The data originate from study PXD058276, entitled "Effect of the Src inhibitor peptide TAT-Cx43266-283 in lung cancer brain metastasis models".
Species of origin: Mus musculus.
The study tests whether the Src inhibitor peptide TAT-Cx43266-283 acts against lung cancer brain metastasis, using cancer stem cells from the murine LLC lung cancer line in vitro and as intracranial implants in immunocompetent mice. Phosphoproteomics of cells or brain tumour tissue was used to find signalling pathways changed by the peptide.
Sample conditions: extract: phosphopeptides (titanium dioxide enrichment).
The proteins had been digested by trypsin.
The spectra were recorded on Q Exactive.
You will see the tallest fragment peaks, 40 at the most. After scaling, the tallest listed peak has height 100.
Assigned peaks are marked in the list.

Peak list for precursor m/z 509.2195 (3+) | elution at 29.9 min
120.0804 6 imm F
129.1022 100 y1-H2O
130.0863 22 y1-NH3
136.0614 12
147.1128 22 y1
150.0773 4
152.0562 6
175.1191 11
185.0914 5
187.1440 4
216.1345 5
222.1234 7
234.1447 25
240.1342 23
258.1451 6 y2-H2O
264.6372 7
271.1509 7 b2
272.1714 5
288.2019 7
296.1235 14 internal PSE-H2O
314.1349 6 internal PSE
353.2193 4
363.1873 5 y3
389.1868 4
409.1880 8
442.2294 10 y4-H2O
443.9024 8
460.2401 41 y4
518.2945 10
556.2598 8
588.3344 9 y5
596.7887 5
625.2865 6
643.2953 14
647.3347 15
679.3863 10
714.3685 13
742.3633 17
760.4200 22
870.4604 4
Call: RNS(ph)SFS(ph)VKPSEK [uncertain, 40%]; or RNSS(ph)FS(ph)VKPSEK [outside chance, 25%]; or RNS(ph)S(ph)FSVKPSEK [outside chance, 25%]
The doubt is over which residue is modified.
Protein match: DENN domain containing 4A (Dennd4a, E9Q8V6) | Protein positions: 1149-1160 | Organism: Mus musculus | Precursor neutral mass: 1524.637 Da